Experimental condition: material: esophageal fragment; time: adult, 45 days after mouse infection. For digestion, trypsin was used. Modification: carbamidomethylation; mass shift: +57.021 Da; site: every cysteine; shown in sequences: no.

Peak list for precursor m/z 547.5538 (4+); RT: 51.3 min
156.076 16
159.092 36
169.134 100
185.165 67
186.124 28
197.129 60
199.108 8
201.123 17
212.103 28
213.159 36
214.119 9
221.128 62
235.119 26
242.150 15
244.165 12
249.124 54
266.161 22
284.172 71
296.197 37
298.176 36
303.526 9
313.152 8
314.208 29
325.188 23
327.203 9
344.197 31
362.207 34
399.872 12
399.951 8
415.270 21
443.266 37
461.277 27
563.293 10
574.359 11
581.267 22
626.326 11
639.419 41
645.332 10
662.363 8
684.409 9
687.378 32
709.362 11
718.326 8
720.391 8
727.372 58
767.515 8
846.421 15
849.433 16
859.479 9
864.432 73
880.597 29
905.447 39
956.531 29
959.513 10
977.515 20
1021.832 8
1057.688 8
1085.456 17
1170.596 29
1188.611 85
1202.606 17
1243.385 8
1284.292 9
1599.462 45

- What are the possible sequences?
  VLTFLQPVTPNIHTVQDHK - very strong

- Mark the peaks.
  284.172: y2+ +HK
626.326: y5+ +VQD
727.372: y6+ +T
864.432: y7+ +H
977.515: y8+ +I
1188.611: y10+ +PN
645.332: y11++ +T
213.159: b2+ +VL
314.208: b3+ +T
461.277: b4+ +F
574.359: b5+ +L
266.161: y2-H2O+
709.362: y6-H2O+
846.421: y7-H2O+
959.513: y8-H2O+
1170.596: y10-H2O+
296.197: b3-H2O+
443.266: b4-H2O+
684.409: b6-H2O+
185.165: a2+
298.176: internal-PVT
313.152: internal-TPN
325.188: internal-QPV
344.197: internal-LTF-H2O
362.207: internal-LTF
563.293: internal-PNIHT
662.363: internal-PNIHTV

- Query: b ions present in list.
  b2, b3, b4 and b5.

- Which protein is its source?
  Nesprin-1 (A0A5K4FED1), residues 4499 to 4517; number of other genes with the same peptide: 2.